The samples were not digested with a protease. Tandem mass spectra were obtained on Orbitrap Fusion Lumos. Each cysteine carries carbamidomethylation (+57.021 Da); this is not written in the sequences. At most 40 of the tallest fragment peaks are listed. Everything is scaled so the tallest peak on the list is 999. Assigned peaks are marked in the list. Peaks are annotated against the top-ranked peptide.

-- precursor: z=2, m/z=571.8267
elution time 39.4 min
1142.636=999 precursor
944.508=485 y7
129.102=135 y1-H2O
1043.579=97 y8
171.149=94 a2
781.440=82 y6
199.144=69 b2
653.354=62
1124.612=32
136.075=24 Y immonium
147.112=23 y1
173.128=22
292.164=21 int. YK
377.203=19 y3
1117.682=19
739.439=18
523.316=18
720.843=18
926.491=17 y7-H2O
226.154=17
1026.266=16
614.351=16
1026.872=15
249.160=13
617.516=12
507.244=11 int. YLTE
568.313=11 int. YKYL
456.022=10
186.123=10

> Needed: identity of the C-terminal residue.
It is lysine (K).

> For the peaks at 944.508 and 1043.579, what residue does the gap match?
Delta = 99.071; match: valine (V) (residue mass 99.068).

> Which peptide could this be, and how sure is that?
VVYKYLTEK
Match probability: 0.99
Alternative assignments: n/a